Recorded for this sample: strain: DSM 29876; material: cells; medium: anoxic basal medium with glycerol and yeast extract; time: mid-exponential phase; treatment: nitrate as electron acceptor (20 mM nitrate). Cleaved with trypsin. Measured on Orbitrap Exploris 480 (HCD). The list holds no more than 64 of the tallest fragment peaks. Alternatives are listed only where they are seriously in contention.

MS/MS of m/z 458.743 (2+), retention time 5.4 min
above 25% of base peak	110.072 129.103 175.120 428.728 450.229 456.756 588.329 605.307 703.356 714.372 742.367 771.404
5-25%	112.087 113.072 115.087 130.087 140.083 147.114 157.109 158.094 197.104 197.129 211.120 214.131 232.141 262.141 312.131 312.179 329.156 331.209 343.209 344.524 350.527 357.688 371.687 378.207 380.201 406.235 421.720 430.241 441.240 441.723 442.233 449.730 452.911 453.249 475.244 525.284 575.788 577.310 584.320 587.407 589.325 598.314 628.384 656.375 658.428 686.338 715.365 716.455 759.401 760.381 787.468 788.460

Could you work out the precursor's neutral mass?
(m/z − 1.00728) × 2 = 915.471 Da.

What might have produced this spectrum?
GRDIYHR (very high)

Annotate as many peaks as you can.
y1 (175.12), precursor-NH3(2+) (450.23), b6 (742.37), Imm-H (110.07), y5 (703.36), b5 (605.31), a6 (714.37), y4 (588.33), y3 (475.24), b2-NH3 (197.10), b3 (329.16), b3-NH3 (312.13), a5 (577.31), b6(2+) (371.69), Imm-R-NH3 (112.09), b2 (214.13), y2 (312.18), y6-NH3(2+) (421.72), y1-NH3 (158.09), y1-H2O (157.11)

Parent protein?
HI0933 protein (DEACI_2484, A0A8S0W406), residues 36 to 42.

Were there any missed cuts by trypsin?
missed=1; after R2.